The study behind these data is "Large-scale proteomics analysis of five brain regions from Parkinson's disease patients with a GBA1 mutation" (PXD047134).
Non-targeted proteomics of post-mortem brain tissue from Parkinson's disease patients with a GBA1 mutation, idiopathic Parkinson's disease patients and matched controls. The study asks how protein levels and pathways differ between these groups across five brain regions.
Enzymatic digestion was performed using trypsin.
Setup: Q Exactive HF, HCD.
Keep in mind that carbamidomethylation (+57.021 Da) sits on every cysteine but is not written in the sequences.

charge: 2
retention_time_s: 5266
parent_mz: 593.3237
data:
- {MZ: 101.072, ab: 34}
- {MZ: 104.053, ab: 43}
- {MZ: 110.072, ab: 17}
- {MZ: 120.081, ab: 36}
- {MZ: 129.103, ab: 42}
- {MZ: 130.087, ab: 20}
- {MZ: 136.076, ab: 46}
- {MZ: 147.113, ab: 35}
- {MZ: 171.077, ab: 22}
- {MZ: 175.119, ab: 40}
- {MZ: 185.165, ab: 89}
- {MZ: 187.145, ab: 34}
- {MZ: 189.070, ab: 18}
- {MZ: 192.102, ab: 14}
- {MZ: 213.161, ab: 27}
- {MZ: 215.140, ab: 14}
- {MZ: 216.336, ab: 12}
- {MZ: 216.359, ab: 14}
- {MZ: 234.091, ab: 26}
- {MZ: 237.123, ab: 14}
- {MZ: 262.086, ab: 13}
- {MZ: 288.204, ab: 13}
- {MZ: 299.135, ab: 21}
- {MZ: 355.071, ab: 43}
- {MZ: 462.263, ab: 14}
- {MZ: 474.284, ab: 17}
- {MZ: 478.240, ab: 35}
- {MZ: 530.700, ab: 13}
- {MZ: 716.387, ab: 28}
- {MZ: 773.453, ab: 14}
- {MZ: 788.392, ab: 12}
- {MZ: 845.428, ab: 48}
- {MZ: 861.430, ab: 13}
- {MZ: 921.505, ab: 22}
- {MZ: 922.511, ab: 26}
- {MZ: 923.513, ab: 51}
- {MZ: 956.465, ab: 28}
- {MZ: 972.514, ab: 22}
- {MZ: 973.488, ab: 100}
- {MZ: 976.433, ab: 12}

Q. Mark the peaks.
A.
| m/z | ion |
|---|---|
| 101.072 | imm. Q |
| 175.119 | y1 |
| 185.165 | a2 |
| 213.161 | b2 |
| 288.204 | y2 |
| 474.284 | y3 |
| 478.240 | y7-H2O 2+ |
| 716.387 | y5 |
| 845.428 | y6 |
| 956.465 | y7-NH3 |
| 973.488 | y7 |

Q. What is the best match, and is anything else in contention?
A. LVQENQWLR
Assignment confidence: 0.99
Competing matches: none found

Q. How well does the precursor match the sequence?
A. The calculated m/z equals 593.3224; accordingly, the error equals +2.2 ppm.

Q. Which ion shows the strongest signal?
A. What appears at m/z 973.488 is y7, namely the last 7 residues (QENQWLR), charge 1+.

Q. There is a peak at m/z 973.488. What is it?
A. Ion y7 is the peak at m/z 973.488: the last 7 residues (QENQWLR), charge 1+.